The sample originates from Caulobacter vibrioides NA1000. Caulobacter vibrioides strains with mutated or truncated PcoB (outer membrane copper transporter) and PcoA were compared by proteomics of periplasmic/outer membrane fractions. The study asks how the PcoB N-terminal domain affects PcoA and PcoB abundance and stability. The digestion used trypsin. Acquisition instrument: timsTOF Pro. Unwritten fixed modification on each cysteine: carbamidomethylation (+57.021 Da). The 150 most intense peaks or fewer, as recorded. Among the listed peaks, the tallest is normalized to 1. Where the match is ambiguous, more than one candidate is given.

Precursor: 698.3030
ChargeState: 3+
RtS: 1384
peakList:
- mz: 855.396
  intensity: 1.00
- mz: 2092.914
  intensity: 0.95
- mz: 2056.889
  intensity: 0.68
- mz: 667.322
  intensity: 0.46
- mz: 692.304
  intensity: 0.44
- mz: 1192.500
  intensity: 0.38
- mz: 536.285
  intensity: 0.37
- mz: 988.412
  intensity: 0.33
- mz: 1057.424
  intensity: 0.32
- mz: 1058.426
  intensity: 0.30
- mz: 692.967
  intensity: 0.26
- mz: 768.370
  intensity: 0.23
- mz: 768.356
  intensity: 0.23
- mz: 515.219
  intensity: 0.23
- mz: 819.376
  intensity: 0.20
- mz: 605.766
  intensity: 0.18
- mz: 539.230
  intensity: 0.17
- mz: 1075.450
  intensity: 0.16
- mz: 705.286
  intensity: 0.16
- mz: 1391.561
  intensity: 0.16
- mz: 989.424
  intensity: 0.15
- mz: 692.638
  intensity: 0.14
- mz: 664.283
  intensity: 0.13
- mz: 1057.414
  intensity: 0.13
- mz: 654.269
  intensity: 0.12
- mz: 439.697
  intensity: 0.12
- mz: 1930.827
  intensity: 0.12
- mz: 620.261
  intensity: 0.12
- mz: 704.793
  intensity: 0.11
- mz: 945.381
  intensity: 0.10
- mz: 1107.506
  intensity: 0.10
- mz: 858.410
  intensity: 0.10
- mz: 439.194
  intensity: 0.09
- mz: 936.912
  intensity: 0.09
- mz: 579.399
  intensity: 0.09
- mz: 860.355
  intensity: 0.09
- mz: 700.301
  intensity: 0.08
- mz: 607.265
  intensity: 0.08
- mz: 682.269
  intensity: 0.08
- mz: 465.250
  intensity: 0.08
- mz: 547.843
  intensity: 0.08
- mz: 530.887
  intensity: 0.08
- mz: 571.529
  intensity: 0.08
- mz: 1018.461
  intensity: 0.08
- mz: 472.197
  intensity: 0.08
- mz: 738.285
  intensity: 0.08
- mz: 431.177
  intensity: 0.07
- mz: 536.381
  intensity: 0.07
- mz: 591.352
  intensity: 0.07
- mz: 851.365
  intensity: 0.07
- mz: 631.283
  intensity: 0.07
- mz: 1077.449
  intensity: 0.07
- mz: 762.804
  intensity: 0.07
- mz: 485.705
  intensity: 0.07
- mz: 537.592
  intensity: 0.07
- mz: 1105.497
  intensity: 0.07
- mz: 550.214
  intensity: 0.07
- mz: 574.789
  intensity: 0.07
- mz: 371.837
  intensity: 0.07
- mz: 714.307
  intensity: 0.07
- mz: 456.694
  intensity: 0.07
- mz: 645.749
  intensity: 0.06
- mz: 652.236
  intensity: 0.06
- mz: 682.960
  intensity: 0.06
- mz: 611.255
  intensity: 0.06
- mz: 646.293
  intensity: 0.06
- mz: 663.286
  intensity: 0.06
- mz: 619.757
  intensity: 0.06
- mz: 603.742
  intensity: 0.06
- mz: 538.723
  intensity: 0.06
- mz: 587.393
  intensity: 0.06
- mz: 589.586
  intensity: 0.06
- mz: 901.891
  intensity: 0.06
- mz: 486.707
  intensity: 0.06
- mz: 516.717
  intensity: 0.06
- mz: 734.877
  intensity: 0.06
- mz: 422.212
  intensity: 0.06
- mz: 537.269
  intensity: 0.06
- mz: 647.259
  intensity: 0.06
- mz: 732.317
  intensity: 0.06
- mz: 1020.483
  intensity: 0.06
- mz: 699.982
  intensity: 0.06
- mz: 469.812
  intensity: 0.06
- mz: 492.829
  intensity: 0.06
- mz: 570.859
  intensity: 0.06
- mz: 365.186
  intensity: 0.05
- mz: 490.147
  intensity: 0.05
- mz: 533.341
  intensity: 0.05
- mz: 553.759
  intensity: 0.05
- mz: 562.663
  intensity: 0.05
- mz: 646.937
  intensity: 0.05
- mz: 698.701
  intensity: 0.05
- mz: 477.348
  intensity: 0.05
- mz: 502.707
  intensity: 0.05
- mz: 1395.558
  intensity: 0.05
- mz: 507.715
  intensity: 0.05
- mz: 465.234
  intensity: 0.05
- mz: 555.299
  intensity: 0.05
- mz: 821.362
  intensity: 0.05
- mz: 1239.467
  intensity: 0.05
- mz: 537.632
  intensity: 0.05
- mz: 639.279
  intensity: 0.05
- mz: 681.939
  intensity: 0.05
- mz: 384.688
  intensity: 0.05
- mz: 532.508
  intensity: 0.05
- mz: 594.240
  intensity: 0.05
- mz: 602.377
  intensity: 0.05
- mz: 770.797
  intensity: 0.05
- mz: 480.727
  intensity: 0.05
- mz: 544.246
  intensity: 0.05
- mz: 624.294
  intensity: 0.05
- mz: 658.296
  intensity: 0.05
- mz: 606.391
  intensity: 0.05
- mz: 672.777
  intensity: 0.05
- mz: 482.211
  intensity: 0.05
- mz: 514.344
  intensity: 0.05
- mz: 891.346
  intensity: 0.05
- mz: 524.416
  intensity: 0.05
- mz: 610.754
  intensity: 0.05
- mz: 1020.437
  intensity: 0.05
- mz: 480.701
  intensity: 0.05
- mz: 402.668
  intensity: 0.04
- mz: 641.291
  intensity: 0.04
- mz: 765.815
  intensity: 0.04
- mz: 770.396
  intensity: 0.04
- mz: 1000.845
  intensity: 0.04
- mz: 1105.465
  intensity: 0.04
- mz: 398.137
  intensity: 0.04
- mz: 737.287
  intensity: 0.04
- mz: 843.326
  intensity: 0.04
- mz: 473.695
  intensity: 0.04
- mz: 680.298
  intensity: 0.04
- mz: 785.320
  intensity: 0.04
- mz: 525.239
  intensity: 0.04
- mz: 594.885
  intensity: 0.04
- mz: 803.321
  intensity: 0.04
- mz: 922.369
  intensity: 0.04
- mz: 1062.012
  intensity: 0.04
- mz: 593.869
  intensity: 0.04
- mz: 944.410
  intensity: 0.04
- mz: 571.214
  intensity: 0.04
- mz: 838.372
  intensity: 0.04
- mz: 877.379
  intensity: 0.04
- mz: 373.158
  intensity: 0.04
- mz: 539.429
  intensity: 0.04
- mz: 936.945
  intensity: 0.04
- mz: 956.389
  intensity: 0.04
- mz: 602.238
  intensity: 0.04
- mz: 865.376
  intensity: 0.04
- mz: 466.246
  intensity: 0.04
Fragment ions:
465.250  y4
536.285  y5
667.322  y6
768.370  y7
384.688  y7++
855.396  y8
1018.461  y9
1105.497  y10
936.912  y18++
631.283  b6
803.321  b8
860.355  b9
988.412  b10
1075.450  b11
619.757  b12++
945.381  b18++
838.372  y8-NH3
544.246  y10-H2O++
785.320  b8-H2O
485.705  b10-H2O++
1057.424  b11-H2O
610.754  b12-H2O++
654.269  b13-H2O++
704.793  b14-H2O++
705.286  b14-NH3++
770.797  b15-NH3++
692.304  prec-H2O+++
2092.914  prec
611.255  b12-H2O++ 13C
692.638  prec-H2O+++ 13C
692.967  prec-H2O+++ 13C2
989.424  b10 13C
1058.426  b11-H2O 13C
Proposed sequence: YGATTHGDGQSYSTMANFGK
Conf.: 99%
Molecular formula: C89H129N25O32S
Theoretical neutral mass: 2091.8956 Da
Intensity explained: 43%
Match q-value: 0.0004
From protein: TonB-dependent outer membrane receptor (CCNA_01695, A0A0H3C771)
Location: 203-222
Species: Caulobacter vibrioides